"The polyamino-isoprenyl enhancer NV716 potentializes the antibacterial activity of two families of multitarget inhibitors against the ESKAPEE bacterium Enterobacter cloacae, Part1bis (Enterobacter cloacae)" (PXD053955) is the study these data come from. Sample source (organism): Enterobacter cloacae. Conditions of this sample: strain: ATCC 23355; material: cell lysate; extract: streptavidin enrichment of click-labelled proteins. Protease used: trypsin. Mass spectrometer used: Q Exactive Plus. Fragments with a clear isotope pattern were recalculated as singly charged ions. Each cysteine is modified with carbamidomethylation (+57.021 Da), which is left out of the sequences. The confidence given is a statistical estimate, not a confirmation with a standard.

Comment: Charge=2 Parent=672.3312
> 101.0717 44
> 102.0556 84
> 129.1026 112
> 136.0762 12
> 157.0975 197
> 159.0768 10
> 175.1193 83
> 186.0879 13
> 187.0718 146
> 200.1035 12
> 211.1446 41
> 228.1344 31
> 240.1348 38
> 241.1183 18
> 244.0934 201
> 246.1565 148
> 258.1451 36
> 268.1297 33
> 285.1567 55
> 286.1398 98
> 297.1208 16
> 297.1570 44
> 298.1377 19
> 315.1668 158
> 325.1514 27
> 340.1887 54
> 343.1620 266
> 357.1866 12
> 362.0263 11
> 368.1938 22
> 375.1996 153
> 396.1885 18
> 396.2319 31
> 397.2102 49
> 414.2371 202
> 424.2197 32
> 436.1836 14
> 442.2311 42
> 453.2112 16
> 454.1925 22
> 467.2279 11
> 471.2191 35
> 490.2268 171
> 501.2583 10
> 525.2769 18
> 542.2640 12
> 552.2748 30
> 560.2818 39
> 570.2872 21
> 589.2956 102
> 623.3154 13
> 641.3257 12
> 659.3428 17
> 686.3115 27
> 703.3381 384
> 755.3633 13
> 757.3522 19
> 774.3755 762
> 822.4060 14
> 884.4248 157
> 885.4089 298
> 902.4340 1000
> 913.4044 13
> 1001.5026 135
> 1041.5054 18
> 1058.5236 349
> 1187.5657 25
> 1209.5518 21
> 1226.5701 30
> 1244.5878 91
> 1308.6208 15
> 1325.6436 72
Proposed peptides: {"VGEGVQANVDEAR": "99%"}
Mods: none | Elemental formula: C54H90N18O22 | Monoisotopic mass: 1342.6477 Da | Error: +0.1 ppm | Intensity explained: 89% | Bonds covered: 12 of 12 | Taxon: Enterobacter cloacae | Order not shown by the fragments: none
Fragment matches: y(1) (175.1193); y(2) (246.1565); y(3) (375.1996); y(4) (490.2268); y(5) (589.2956); y(6) (703.3381); y(7) (774.3755); y(8) (902.4340); y(9) (1001.5026); y(9)^2+ (501.2583); y(10) (1058.5236); y(11) (1187.5657); y(12) (1244.5878); b(2) (157.0975); b(3) (286.1398); b(4) (343.1620); b(5) (442.2311); b(6) (570.2872); b(7) (641.3257); b(8) (755.3633); y(3)-H2O (357.1866); y(6)-NH3 (686.3115); y(7)-NH3 (757.3522); y(8)-H2O (884.4248); y(8)-NH3 (885.4089); y(10)-NH3 (1041.5054); y(12)-H2O (1226.5701); b(3)-H2O (268.1297); b(4)-H2O (325.1514); b(5)-H2O (424.2197); b(6)-H2O (552.2748); b(7)-H2O (623.3154); a(2) (129.1026); a(3) (258.1451); a(4) (315.1668); a(5) (414.2371); internal GE-CO (159.0768); internal AN (186.0879); internal GE (187.0718); internal QA (200.1035); internal VQ (228.1344); internal GEG (244.0934); internal GVQ (285.1567); imm. Q (101.0717); imm. E (102.0556)